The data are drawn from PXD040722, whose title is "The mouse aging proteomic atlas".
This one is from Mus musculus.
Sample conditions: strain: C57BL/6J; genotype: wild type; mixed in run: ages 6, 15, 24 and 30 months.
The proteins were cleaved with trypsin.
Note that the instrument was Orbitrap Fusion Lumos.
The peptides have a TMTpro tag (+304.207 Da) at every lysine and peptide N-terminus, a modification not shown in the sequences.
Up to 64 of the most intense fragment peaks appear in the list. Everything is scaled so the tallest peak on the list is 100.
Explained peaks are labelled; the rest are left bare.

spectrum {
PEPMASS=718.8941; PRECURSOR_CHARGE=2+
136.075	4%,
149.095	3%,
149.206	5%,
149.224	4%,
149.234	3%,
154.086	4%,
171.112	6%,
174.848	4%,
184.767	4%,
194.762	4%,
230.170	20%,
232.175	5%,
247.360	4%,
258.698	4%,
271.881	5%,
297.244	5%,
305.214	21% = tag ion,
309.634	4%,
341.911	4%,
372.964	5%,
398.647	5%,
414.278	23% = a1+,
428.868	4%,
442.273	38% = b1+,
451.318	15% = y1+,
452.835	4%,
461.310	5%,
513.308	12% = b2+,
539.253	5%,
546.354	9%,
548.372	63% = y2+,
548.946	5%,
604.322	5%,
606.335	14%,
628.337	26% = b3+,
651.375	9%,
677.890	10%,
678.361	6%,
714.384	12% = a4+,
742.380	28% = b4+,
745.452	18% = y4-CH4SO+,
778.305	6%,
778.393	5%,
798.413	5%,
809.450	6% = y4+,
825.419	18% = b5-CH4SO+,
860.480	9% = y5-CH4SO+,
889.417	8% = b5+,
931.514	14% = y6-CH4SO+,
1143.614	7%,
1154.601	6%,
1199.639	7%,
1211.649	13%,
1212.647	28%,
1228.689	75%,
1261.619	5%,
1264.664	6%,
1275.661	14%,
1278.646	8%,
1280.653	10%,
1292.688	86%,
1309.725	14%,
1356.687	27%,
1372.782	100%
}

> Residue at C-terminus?
It is lysine (K).

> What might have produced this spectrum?
1) HADNM(ox)PK (99%)

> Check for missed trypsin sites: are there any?
It has none.